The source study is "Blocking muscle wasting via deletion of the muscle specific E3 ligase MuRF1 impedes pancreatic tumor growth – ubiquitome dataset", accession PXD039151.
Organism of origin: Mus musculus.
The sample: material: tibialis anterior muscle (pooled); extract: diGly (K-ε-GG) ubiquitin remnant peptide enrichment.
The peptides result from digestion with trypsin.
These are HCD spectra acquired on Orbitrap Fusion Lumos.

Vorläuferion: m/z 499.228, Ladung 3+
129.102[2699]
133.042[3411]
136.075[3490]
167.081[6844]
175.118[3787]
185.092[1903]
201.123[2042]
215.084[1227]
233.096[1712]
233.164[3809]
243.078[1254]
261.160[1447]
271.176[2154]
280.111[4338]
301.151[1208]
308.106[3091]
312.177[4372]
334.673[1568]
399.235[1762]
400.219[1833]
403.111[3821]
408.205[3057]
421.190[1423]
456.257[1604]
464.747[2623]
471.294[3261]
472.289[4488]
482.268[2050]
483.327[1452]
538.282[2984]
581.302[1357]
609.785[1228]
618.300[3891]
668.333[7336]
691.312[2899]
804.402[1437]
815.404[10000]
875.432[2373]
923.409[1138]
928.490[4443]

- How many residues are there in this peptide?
  Number of residues: 11.

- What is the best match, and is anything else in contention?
  EMC[Carbamidomethyl]FLFSDRYK
P(correct): 99%

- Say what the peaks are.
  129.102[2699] y1-H2O
133.042[3411] imm. C(cam)
136.075[3490] imm. Y
167.081[6844] ?
175.118[3787] ?
185.092[1903] ?
201.123[2042] ?
215.084[1227] ?
233.096[1712] a2
233.164[3809] internal FL-CO
243.078[1254] b2-H2O
261.160[1447] internal FL
271.176[2154] ?
280.111[4338] internal C[Carbamidomethyl]F-CO
301.151[1208] ?
308.106[3091] internal C[Carbamidomethyl]F
312.177[4372] ?
334.673[1568] y5++
399.235[1762] ?
400.219[1833] ?
403.111[3821] b3-H2O
408.205[3057] y6++
421.190[1423] internal C[Carbamidomethyl]FL
456.257[1604] ?
464.747[2623] y7++
471.294[3261] ?
472.289[4488] ?
482.268[2050] ?
483.327[1452] ?
538.282[2984] y8++
581.302[1357] y4
609.785[1228] y9-NH3++
618.300[3891] y9++
668.333[7336] y5
691.312[2899] ?
804.402[1437] ?
815.404[10000] y6
875.432[2373] ?
923.409[1138] ?
928.490[4443] y7

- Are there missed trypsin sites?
  1 missed: after R9.

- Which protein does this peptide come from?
  Adenylosuccinate lyase (Adsl, P54822), residues 25 to 35.

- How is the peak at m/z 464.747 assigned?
  Ion y7++ is the peak at m/z 464.747: the last 7 residues (LFSDRYK), charge 2+.

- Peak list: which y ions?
  y4, y5, y6, y7, y8 and y9.